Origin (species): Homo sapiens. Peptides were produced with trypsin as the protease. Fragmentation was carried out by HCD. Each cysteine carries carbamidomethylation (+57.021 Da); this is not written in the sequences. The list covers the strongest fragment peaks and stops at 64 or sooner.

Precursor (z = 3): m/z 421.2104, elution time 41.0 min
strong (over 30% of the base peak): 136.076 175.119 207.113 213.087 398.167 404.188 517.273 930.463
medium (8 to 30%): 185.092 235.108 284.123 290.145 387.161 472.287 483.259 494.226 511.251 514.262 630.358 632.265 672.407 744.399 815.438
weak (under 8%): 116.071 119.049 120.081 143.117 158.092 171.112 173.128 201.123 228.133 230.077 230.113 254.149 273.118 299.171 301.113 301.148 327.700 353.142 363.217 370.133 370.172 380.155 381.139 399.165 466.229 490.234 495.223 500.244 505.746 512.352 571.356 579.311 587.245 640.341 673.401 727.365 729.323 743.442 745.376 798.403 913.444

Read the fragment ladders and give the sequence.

Precursor record: m/z 421.2104 | charge 3+ | neutral mass 1260.609 Da.

We read the y series from the C-terminus, starting from water plus a proton (19.018):
y1 175.119: +156.101 = R
y2 290.145: +115.026 = D
y3 404.188: +114.043 = N
y4 517.273: +113.085 = L/I
y5 630.358: +113.085 = L/I
y6 744.399: +114.041 = N
y7 815.438: +71.039 = A
y8 930.463: +115.025 = D
Interval from the last y ion to the full peptide (MH+): 331.15 = a gap that this step does not resolve

b series from the N-terminal end, starting value H+ (1.007):
b2 235.108: +234.101 = a gap consistent with A + Y, or F + S, or H + P
b(n) 632.265: +397.157 = a gap that this step does not resolve

From b 235.108, y 930.463 and the neutral mass: 97.05 = P

Putting the steps together: [gap 234.101]PDANLLNDR. This is not a full sequence. L = Leu or Ile.

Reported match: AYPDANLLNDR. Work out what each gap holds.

234.101: AY, 234.100 by calculation
The peptide's calculated mass is 1260.610 Da.

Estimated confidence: very strong
Ions assigned:
ion	m/z
y3+	404.188
imm(Y)	136.076
a2+	207.113
y4+	517.273
y1+	175.119
internal PD	213.087
internal PDAN	398.167
y8+	930.463
y7+	815.438
y5+	630.358
internal PDANL	511.251
internal PDA	284.123
b2+	235.108
y6+	744.399
internal PD-CO	185.092
y3-NH3+	387.161
y9++	514.262
y2+	290.145
b6+	632.265
y8-NH3+	913.444
y7-NH3+	798.403
y2-NH3+	273.118
y4-NH3+	500.244
internal ANL	299.171
y9-NH3++	505.746
internal DAN	301.113
y1-NH3+	158.092
internal NL	228.133
internal ND	230.077